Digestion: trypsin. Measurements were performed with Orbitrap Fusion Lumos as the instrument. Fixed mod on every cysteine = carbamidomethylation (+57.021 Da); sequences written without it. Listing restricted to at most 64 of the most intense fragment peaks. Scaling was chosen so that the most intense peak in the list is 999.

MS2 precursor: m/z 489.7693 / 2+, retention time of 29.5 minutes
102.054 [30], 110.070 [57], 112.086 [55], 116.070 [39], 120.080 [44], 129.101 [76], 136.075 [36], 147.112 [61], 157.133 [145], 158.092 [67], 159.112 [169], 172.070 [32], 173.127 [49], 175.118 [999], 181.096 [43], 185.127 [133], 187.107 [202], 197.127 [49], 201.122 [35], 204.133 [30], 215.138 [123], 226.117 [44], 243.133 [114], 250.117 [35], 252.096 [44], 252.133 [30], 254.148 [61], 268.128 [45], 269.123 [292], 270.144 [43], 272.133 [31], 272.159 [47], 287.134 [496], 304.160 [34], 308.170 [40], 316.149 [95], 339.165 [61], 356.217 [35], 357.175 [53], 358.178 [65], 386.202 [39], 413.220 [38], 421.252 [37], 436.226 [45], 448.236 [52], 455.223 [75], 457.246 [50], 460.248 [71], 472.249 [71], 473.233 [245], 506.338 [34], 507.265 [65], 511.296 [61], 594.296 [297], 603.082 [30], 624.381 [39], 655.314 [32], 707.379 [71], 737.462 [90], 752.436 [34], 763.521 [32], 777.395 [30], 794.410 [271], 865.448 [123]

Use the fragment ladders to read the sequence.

The precursor's neutral mass is 977.524 Da, given m/z 489.7693 and charge 2+.

In the y series, reading runs from the C-terminus and begins at water plus a proton (19.018):
y1 175.118: +156.100 = R
y3 436.226: +261.108 = a gap that fits F + N (order open)
y4 507.265: +71.039 = A
y5 594.296: +87.031 = S
y6 707.379: +113.083 = L/I
y7 794.410: +87.031 = S
y8 865.448: +71.038 = A
From the end of the y ladder to the whole peptide (MH+): 113.08 = L/I

The b series goes from the N-terminus, and its starting value is a proton (1.007):
b2 185.127: +184.120 = a gap that fits A + L/I (order open)
b3 272.159: +87.032 = S

Combined: LASLSA(261.108 Da)R. These steps give only the mass of each gap. Each L may be isoleucine.

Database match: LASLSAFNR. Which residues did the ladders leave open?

FN accounts for the 261.108 gap (calc. 261.111).
Whole peptide: calculated 977.529 Da, measured 977.524.

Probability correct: 99%
Assignments: y1 (175.118), y5 (594.296), y7 (794.410), a2 (157.133), b2 (185.127), y8 (865.448), y6 (707.379), y1-NH3 (158.092), y4 (507.265), b3-H2O (254.148), Imm-R-NH3 (112.086), int. SL-CO (173.127), b3 (272.159), y3 (436.226), Imm-F (120.080), int. SL (201.122), y2-NH3 (272.133)